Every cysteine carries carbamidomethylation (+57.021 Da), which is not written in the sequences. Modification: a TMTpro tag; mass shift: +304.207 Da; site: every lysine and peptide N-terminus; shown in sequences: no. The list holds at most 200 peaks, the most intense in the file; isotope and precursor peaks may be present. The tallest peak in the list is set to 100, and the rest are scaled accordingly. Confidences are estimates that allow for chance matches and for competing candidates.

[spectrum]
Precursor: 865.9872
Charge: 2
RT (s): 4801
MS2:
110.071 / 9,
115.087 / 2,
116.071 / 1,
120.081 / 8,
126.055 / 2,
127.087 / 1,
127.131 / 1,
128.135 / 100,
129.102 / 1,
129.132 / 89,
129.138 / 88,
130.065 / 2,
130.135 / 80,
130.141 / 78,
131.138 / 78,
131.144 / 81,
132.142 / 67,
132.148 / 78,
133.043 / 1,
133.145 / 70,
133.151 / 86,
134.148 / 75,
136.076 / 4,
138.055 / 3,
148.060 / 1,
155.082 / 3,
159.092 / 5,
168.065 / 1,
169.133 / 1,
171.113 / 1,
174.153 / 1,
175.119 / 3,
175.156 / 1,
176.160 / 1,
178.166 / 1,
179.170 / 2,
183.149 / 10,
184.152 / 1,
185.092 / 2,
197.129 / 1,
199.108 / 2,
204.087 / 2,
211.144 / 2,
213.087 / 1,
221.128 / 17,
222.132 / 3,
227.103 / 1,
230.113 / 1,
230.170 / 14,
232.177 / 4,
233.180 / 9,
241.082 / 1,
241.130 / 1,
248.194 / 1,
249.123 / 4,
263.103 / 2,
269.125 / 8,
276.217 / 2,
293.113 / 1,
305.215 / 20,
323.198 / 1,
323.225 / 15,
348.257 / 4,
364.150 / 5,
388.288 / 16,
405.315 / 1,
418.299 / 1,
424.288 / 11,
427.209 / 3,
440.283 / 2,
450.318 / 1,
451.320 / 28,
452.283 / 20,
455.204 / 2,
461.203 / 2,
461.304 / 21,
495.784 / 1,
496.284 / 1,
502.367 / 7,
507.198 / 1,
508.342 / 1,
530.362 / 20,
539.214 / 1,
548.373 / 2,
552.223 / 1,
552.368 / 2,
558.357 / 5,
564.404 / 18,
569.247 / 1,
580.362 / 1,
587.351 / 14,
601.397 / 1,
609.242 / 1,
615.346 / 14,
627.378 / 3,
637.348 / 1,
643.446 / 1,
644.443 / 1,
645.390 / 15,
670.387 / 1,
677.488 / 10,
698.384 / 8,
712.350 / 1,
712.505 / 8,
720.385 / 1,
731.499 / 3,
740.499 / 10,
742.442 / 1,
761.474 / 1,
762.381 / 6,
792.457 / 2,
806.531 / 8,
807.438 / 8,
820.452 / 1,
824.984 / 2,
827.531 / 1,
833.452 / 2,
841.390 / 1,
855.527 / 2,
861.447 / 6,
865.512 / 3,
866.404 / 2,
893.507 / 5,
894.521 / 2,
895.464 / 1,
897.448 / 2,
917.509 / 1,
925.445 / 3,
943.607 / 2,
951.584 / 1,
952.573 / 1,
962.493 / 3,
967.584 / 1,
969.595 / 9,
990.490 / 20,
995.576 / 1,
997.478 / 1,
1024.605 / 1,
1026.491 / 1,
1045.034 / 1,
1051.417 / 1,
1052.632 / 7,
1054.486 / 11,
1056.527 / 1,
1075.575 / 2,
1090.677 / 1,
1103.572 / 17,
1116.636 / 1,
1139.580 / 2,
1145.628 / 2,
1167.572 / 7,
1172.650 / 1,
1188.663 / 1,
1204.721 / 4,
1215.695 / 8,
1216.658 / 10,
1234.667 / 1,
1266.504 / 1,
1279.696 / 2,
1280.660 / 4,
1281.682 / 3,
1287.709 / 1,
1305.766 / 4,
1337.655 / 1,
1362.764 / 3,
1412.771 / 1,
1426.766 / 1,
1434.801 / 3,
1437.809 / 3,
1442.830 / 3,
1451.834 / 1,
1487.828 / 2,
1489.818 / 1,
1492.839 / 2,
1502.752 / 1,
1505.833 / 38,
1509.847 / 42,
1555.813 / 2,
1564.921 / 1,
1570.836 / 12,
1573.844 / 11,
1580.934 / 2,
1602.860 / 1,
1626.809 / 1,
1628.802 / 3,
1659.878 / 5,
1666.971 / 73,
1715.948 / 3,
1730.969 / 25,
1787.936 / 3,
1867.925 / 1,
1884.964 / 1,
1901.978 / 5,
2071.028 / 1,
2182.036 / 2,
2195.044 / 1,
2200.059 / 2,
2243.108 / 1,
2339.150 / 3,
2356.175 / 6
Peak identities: 451.32 y1 +K, 564.40 y2 +L, 677.49 y3 +L, 806.53 y4 +E, 969.60 y5 +Y, 1116.64 y6 +M(ox), 1279.70 y7 +Y, 452.28 b1 +F, 615.35 b2 +Y, 762.38 b3 +M(ox), 925.45 b4 +Y, 1054.49 b5 +E, 1167.57 b6 +L, 1280.66 b7 +L, 951.58 y5-18, 952.57 y5-17, 1052.63 y6-64, 1215.70 y7-64, 698.38 b3-64, 861.45 b4-64, 990.49 b5-64, 1103.57 b6-64, 1216.66 b7-64, 424.29 a1, 587.35 a2, 897.45 a4, 1026.49 a5, 1139.58 a6, 1730.97 precursor, 120.08 imm. F, 136.08 imm. Y, 305.22 intact tag, 127.13 reporter, 128.14 reporter, 129.13 reporter, 129.14 reporter, 130.14 reporter, 130.14 reporter, 131.14 reporter, 131.14 reporter, 132.14 reporter, 132.15 reporter, 133.15 reporter, 133.15 reporter, 134.15 reporter
Sequences that fit:
1. FYM(ox)YELLK 90%
2. FYM(ox)YEILK 10%
Modified residues: oxidation on M3
Monoisotopic mass: 1729.9610 Da
Mass error: -0.7 ppm
Share of listed intensity explained: 68%
Precursor neutral mass: 1729.960 Da

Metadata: The sample is from Rattus norvegicus. Recorded for this sample: material: hippocampus; time: aged (70 weeks old at start); tmt mix: ethanol gavage and water gavage rats; fraction: 13. The peptides result from digestion with trypsin. The data come from Q Exactive HF.